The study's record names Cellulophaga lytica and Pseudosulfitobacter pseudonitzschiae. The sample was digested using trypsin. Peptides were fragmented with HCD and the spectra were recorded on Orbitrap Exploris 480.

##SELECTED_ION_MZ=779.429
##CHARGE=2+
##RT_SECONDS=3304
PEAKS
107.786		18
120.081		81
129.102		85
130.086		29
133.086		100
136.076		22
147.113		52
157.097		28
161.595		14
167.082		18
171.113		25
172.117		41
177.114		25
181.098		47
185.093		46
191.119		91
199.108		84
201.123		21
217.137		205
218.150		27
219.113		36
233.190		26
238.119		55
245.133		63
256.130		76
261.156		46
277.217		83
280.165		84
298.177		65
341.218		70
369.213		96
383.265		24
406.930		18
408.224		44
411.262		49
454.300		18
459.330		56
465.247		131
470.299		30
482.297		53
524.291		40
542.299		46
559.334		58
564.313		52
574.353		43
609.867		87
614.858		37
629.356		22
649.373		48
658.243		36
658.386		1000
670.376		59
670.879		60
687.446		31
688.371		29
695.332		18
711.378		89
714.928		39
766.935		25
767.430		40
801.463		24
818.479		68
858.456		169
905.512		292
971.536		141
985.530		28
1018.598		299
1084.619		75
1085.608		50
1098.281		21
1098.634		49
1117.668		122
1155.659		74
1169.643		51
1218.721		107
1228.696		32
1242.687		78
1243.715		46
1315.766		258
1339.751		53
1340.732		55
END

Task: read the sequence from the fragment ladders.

Taking the precursor at m/z 779.429 with its charge of 2+, we get a neutral mass of 1556.843 Da.

For the y series, read from the C-terminus and start from water plus a proton (19.018):
y1 147.113: +128.095 = K
y2 261.156: +114.043 = N
y3 408.224: +147.068 = F
y4 465.247: +57.023 = G
y5 564.313: +99.066 = V
y6 711.378: +147.065 = F
y7 858.456: +147.078 = F
y8 971.536: +113.080 = L/I
y9 1084.619: +113.083 = L/I
y10 1155.659: +71.040 = A
y11 1242.687: +87.028 = S
y12 1339.751: +97.064 = P
Subtracting the last y ion from MH+: 218.10 = a gap that fits A + F (order open)

Partial sequence: [gap 218.10]PSALLFFVGFNK. L is written for L/I.

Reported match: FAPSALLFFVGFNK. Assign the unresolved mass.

FA accounts for the 218.10 gap (calc. 218.106).
The whole peptide comes to 1556.839 Da, against 1556.843 measured.

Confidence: 0.99
Fragment ions: [(147.11, "y1"), (261.16, "y2"), (408.22, "y3"), (465.25, "y4"), (564.31, "y5"), (711.38, "y6"), (858.46, "y7"), (971.54, "y8"), (1084.62, "y9"), (1155.66, "y10"), (1242.69, "y11"), (1339.75, "y12"), (670.38, "y12²⁺"), (219.11, "b2"), (129.10, "y1-H2O"), (130.09, "y1-NH3"), (191.12, "a2"), (238.12, "int(APS-H2O)"), (256.13, "int(APS)"), (369.21, "int(PSAL)"), (482.30, "int(PSALL)"), (120.08, "F immonium"), (670.88, "y12²⁺ iso1")]